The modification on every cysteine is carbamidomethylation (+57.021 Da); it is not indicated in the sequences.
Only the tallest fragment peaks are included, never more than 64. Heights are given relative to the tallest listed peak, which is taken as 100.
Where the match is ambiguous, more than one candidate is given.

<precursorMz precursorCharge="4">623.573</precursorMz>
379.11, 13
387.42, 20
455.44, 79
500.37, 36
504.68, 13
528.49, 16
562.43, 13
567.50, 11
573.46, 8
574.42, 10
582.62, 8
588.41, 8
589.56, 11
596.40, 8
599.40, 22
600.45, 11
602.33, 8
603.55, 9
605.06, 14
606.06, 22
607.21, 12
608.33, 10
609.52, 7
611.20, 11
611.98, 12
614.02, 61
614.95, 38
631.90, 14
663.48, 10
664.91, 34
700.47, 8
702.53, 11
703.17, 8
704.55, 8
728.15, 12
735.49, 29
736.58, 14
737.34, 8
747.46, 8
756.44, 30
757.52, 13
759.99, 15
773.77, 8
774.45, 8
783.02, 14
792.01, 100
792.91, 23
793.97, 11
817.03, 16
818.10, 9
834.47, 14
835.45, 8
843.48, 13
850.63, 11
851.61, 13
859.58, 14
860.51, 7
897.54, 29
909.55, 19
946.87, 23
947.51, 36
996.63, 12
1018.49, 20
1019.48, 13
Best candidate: HHAPTETPSGYFEGAPNVVLVLR (high)
Bonds covered: 9 of 22
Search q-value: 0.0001
Observed mass: 2490.263 Da
Peak identities:
- 387.42: y3
- 500.37: y4
- 599.40: y5
- 909.55: y8
- 455.44: y8^2
- 859.58: y16^2
- 774.45: b7
- 663.48: b12^2
- 728.15: b13^2
- 756.44: b14^2
- 792.01: b15^2
- 897.54: b17^2
- 946.87: b18^2
- 996.63: b19^2
- 664.91: b19^3
- 600.45: y5 M+1

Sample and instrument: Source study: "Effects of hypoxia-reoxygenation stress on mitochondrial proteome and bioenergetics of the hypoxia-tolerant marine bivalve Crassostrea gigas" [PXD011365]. Sampled organism(s): Magallana gigas. Recorded for this sample: material: gill mitochondria; extract: phosphoprotein-enriched mitochondrial proteins. The enzyme used for digestion was trypsin. Fragments were measured at unit resolution, so match them within 0.5 m/z.